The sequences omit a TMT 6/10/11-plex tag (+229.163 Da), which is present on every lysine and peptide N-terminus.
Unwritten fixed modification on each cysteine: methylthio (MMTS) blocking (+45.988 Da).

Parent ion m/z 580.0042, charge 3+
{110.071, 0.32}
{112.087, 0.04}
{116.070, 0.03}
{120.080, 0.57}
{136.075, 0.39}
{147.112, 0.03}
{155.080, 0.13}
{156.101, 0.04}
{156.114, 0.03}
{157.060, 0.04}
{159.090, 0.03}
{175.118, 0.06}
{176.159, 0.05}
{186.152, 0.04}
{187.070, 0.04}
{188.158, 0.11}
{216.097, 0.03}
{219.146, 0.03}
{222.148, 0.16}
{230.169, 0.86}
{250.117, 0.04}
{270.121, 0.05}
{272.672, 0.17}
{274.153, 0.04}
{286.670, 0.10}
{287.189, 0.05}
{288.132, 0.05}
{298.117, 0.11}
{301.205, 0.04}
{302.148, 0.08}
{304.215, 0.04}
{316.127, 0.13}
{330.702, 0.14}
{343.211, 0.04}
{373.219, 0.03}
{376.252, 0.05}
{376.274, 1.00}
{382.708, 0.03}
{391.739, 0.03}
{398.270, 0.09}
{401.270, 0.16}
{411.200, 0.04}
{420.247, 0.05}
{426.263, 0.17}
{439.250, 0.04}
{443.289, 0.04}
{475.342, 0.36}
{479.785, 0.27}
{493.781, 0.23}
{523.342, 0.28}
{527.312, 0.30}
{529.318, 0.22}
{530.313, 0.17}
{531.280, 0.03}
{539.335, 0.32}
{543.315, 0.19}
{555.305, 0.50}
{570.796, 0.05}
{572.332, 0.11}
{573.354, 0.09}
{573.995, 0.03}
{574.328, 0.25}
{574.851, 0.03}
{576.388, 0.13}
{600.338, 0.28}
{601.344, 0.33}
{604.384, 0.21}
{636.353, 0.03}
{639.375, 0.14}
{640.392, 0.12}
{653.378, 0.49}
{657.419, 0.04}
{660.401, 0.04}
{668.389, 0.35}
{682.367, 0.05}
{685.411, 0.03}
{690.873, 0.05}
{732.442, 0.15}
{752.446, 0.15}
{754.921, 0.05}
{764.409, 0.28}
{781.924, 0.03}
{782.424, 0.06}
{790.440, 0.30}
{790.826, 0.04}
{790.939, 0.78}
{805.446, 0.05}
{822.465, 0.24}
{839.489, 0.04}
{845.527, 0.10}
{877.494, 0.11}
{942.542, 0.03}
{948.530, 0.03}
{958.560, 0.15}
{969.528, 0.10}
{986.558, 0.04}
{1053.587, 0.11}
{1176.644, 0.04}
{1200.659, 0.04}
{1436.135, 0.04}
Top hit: GRELPGFVNYK
Assignment confidence: 99%
Modified residues: only the fixed ones
Formula: C75[13C]8H130N18[15N]2O20
Calculated mass: 1736.9979 Da
Precursor mass error: -4.1 ppm
Intensity explained: 51%
Cleavages seen: 10 of 10
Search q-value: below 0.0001
Measured neutral mass: 1736.991 Da
Order not fixed by the main ion series: none
Peaks accounted for: 112.087 = immonium R-NH3, 120.080 = immonium F, 136.075 = immonium Y, 155.080 = PG internal, 222.148 = b2++, 230.169 = tag ion, 286.670 = b3++, 287.189 = b1+, 302.148 = PGF internal, 343.211 = b4++, 376.274 = y1+, 391.739 = b5++, 420.247 = b6++, 426.263 = b2-NH3+, 443.289 = b2+, 493.781 = b7++, 539.335 = y2+, 543.315 = b8++, 555.305 = b3-NH3+, 572.332 = b3+, 573.995 = p-H2O+++, 574.328 = p-NH3+++, 600.338 = b9++, 636.353 = y3-NH3+, 653.378 = y3+, 657.419 = a4+, 668.389 = b4-NH3+, 685.411 = b4+, 752.446 = y4+, 822.465 = b6-NH3+, 839.489 = b6+, 958.560 = a7+, 969.528 = b7-NH3+, 986.558 = b7+, 1053.587 = y7+

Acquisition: Species in the dataset: Mus musculus and Rattus norvegicus. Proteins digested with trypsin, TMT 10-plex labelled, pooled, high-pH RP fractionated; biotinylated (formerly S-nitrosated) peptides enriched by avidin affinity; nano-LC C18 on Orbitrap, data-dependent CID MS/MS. The sample was digested using trypsin. Mass spectrometer: Q Exactive HF.